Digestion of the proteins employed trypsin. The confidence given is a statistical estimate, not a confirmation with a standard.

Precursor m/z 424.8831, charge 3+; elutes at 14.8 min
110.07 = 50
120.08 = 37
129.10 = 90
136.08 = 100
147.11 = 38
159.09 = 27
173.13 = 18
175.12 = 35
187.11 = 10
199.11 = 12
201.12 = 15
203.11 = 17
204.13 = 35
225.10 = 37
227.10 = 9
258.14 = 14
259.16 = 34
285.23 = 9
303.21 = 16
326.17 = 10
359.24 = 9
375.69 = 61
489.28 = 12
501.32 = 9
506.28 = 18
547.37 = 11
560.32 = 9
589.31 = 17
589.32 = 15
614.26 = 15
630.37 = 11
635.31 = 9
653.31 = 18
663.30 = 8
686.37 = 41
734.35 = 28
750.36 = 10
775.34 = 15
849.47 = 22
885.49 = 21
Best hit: YSHPEVAWVGK
Certainty: 99%
Runners-up: none
Theoretical neutral mass: 1271.6299 Da
Precursor error: -1.9 ppm
Backbone bonds with an ion: 6 of 10
Measured neutral mass: 1271.627 Da
Stretches of unproven order: Y1-H3, P4-E5, G10-K11
Peak assignments:
| m/z | ion |
|---|---|
| 110.07 | imm. H |
| 136.08 | imm. Y |
| 159.09 | imm. W |
| 187.11 | y2-NH3 |
| 204.13 | y2 |
| 303.21 | y3 |
| 326.17 | int PEV |
| 489.28 | y4 |
| 560.32 | y5 |
| 614.26 | b5 |
| 885.49 | y8 |